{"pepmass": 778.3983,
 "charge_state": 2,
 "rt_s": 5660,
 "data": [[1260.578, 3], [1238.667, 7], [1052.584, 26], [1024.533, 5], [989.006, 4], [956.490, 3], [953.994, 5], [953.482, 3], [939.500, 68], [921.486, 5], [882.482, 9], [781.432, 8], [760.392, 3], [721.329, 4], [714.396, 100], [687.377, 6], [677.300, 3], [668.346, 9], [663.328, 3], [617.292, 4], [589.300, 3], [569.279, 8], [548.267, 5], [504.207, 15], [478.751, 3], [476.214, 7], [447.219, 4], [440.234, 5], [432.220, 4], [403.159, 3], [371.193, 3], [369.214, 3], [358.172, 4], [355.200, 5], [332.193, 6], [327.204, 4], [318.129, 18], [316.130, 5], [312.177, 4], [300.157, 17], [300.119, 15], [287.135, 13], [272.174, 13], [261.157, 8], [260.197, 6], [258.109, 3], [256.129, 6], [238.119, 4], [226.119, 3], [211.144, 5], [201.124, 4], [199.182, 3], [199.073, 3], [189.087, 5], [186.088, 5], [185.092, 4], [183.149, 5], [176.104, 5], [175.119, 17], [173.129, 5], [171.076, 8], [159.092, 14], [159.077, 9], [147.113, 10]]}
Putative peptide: TSEWIGTLVEQHR
Assignment confidence: very high, 99%
Not ruled out: n/a
Monoisotopic mass: 1554.7791 Da; Explained intensity: 48%; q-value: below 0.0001
Fragment annotation: int. GT 159.077; immonium W 159.092; b2-H2O+ 171.076; y1+ 175.119; b2+ 189.087; int. EQ 258.109; b3-H2O+ 300.119; y2+ 312.177; int. EW 316.130; b3+ 318.129; int. SEW 403.159; y3+ 440.234; a4+ 476.214; b4+ 504.207; y4+ 569.279; a5+ 589.300; b5+ 617.292; y5+ 668.346; y6+ 781.432; y7+ 882.482; y8-H2O+ 921.486; y8+ 939.500; y9+ 1052.584; y10+ 1238.667

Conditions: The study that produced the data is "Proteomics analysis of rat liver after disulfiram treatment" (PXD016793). The sample was taken from Rattus norvegicus. Sample conditions: strain: Sprague-Dawley; material: liver; treatment: disulfiram; dose: 100 mg/kg body weight; medium: standard diet; time: 12 weeks. Digestion of the proteins employed trypsin. MS/MS on Q Exactive, fragmentation by HCD.